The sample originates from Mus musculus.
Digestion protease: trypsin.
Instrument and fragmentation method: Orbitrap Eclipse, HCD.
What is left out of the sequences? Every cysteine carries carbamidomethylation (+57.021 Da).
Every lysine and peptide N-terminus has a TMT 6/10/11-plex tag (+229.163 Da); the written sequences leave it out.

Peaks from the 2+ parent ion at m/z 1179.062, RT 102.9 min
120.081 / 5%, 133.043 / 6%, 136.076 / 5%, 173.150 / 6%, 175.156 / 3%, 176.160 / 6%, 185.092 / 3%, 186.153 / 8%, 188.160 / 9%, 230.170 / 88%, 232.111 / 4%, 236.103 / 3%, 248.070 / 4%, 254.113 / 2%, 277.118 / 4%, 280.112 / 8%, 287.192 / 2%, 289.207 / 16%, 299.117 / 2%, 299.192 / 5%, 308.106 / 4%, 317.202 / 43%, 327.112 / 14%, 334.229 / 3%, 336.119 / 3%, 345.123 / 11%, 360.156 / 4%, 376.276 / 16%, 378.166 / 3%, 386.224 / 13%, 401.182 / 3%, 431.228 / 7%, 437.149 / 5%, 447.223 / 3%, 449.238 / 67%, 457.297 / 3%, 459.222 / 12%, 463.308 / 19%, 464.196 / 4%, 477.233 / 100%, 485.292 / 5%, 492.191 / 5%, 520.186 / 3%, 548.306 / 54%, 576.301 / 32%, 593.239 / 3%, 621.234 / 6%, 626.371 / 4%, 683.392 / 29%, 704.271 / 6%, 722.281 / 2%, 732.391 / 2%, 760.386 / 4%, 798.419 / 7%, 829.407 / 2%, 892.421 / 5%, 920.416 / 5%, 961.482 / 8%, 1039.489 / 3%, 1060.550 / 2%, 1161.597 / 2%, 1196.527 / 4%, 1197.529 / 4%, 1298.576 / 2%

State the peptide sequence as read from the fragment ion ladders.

Precursor: m/z 1179.062; charge: 2+; neutral mass: 2356.109 Da.

y series | from C-terminus | start H2O + H+ (19.018):
y1 376.276: +357.258 = K(+229.16)
y2 463.308: +87.032 = S
y3 626.371: +163.063 = Y
y4 683.392: +57.021 = G
y5 798.419: +115.027 = D
y6 961.482: +163.063 = Y
y7 1060.550: +99.068 = V
y8 1161.597: +101.047 = T
What is left from the last y ion to MH+: 1195.52 = residues not identified by this step

b ions read from the N-terminal end; the starting point is a proton (1.007):
b1 317.202: +316.195 = S with the terminal +229.16
b2 477.233: +160.031 = C(+57.02)
b3 576.301: +99.068 = V
b5 760.386: +184.085 = a gap that could be P + S
b6 920.416: +160.030 = C(+57.02)
b8 1196.527: +276.111 = a gap that could be E + F

These singly charged ions give only part of the sequence: SCV(184.085 Da)C(276.111 Da)TVYDGYSK.

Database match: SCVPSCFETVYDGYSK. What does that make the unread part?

- PS: calculated 184.085, observed 184.085
- FE: calculated 276.111, observed 276.111
Total: 2356.112 Da calculated, 2356.109 Da from the precursor.

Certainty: secure
Peak annotations:
Imm-F: 120.081
Imm-C(cam): 133.043
Imm-Y: 136.076
internal PS: 185.092
intact tag: 230.170
internal SC: 248.070
internal FE: 277.118
internal CF-CO: 280.112
a(1): 289.207
internal CF: 308.106
b(1): 317.202
internal PSC-H2O: 327.112
internal YDG: 336.119
internal PSC: 345.123
internal FET-H2O: 360.156
y(1): 376.276
internal FET: 378.166
internal CFE: 437.149
a(2): 449.238
b(2)-H2O: 459.222
y(2): 463.308
b(2): 477.233
internal PSCF: 492.191
a(3): 548.306
b(3): 576.301
internal PSCFE: 621.234
y(3): 626.371
y(4): 683.392
internal PSCFET: 722.281
a(5): 732.391
b(5): 760.386
y(5): 798.419
a(6): 892.421
b(6): 920.416
y(6): 961.482
y(7): 1060.550
y(8): 1161.597
b(8): 1196.527
b(8) iso1: 1197.529